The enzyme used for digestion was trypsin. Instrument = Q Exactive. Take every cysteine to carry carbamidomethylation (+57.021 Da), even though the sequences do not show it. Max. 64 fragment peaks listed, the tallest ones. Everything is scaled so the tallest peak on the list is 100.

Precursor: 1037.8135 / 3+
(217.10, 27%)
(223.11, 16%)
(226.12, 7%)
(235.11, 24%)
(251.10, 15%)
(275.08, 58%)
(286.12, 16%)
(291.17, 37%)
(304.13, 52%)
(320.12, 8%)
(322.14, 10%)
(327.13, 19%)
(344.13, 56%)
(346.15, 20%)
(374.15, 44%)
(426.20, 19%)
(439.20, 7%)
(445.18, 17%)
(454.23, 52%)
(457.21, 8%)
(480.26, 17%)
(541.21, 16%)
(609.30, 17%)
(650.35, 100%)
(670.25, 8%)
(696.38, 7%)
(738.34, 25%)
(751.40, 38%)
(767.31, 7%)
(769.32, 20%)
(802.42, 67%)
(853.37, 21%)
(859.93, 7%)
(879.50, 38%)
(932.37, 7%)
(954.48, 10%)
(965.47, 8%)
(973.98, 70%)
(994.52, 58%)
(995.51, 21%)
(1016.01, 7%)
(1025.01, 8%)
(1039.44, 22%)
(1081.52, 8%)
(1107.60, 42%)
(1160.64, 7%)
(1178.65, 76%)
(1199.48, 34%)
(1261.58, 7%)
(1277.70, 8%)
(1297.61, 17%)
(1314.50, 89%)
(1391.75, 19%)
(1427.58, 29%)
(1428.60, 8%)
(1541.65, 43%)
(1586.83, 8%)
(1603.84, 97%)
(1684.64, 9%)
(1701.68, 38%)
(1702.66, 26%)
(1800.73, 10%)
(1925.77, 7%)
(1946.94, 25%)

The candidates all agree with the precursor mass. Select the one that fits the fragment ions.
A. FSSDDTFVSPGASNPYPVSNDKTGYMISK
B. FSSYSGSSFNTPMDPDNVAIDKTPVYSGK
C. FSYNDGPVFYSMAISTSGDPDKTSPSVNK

Choice B, FSSYSGSSFNTPMDPDNVAIDKTPVYSGK. Compare the matched b and y ions: 2 for A, 19 for B and 1 for C.

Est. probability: 0.99
Peaks accounted for: y6 650.35 | y15 1603.84 | y11 1178.65 | y18++ 973.98 | y15++ 802.42 | y9 994.52 | internal-PMD 344.13 | y4 454.23 | b3-H2O 304.13 | y10 1107.60 | y7 751.40 | y8 879.50 | y3 291.17 | b2-H2O 217.10 | b16-H2O 1702.66 | y18 1946.94 | b2 235.11 | internal-PDN 327.13 | internal-PDNV 426.20 | y13 1391.75 | internal-TPMD 445.18 | internal-SY-CO 223.11 | internal-SY 251.10 | b3 322.14 | internal-PMDPDN 670.25 | y12 1277.70 | y20++ 1081.52 | y18-NH3++ 965.47 | y13++ 696.38 | y11-H2O 1160.64 | b9-H2O 932.37 | y16++ 859.93